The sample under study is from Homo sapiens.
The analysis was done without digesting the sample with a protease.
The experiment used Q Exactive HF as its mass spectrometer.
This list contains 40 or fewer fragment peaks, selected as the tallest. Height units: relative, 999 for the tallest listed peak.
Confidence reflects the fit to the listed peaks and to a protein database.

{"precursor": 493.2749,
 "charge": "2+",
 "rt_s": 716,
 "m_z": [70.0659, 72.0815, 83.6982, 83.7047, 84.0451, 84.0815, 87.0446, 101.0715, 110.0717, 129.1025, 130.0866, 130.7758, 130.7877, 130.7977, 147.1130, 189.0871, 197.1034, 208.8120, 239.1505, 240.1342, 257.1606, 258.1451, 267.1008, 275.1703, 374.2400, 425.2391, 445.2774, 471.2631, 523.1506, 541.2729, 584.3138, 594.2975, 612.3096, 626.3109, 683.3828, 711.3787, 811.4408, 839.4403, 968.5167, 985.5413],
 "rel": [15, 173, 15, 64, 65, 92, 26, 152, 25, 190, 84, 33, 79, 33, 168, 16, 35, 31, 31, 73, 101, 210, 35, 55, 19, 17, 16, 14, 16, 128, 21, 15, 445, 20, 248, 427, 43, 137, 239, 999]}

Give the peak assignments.
147.11 [y1 +K] | 275.17 [y2 +Q] | 374.24 [y3 +V] | 445.28 [y4 +A] | 541.27 [b5] | 612.31 [b6 +A] | 711.38 [b7 +V] | 839.44 [b8 +Q] | 129.10 [y1-H2O] | 130.09 [y1-NH3] | 257.16 [y2-H2O] | 258.15 [y2-NH3] | 197.10 [b2-NH3] | 594.30 [b6-H2O] | 584.31 [a6] | 683.38 [a7] | 811.44 [a8] | 985.54 [precursor] | 70.07 [Imm-P] | 72.08 [Imm-V] | 84.05 [Imm-E-H2O] | 84.08 [Imm-K-NH3] | 101.07 [Imm-Q]

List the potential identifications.
GRTPEAVQK, probability 0.99